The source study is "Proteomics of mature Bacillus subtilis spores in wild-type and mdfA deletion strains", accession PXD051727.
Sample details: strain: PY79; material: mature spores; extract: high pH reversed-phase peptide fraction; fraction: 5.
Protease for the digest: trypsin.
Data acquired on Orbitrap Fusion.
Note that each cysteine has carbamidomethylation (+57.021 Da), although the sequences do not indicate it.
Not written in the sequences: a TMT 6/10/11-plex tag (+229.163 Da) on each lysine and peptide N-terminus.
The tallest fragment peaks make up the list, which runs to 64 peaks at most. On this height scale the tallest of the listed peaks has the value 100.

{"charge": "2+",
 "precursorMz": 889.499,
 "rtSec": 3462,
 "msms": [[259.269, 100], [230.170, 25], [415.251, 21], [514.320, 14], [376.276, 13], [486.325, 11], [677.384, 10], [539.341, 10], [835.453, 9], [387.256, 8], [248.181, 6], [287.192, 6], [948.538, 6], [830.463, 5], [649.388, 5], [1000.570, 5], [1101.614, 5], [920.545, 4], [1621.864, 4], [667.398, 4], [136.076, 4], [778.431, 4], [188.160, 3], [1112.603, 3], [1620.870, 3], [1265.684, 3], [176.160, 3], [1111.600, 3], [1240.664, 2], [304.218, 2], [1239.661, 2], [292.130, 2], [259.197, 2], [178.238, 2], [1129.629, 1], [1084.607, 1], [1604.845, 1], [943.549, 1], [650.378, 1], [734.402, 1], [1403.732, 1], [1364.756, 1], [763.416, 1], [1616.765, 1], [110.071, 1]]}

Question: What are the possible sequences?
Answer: GQVYTGLYQYK, 99%

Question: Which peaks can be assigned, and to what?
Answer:
136.076 → immonium Y
230.170 → intact tag
259.197 → a1
287.192 → b1
292.130 → internal YQ
376.276 → y1
387.256 → a2
415.251 → b2
486.325 → a3
514.320 → b3
539.341 → y2
649.388 → y3-H2O
650.378 → y3-NH3
667.398 → y3
677.384 → b4
778.431 → b5
830.463 → y4
835.453 → b6
920.545 → a7
943.549 → y5
948.538 → b7
1000.570 → y6
1101.614 → y7
1111.600 → b8
1112.603 → b8 iso1
1239.661 → b9
1240.664 → b9 iso1

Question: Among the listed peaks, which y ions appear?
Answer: y1, y2, y3, y4, y5, y6 and y7.

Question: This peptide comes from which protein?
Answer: tRNA threonylcarbamoyladenosine biosynthesis protein TsaB (tsaB, O05516), residues 119 to 129.